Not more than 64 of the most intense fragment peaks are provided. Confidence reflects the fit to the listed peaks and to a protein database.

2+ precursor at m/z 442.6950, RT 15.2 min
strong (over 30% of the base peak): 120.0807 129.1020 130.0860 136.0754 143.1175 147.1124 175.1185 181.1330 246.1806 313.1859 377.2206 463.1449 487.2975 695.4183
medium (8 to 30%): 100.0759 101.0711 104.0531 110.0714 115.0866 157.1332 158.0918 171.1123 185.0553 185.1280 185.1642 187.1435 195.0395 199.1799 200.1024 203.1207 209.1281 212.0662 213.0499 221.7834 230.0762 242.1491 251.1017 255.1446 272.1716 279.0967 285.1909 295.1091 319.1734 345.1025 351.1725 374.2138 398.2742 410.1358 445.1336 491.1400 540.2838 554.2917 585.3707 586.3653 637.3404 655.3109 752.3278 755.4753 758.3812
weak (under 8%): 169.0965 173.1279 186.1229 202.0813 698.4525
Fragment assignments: y1 at 147.1124, y2 at 246.1806, y3 at 377.2206, y4 at 540.2838, y5 at 655.3109, b2 at 230.0762, b3 at 345.1025, y1-H2O at 129.1020, y1-NH3 at 130.0860, y6-NH3 at 752.3278, b2-H2O at 212.0662, b2-NH3 at 213.0499, b4-NH3 at 491.1400, a2 at 202.0813, int. DYM at 410.1358, imm M at 104.0531, imm Y at 136.0754
ID: DNDYMVK
Estimated confidence: almost certain
Backbone bonds with an ion: 5 of 6
Precursor neutral mass: 883.375 Da

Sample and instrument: Conditions of this sample: organism: Homo sapiens; material: ancient dental calculus; protein fraction: insoluble (GuHCl). The enzyme used for digestion was trypsin.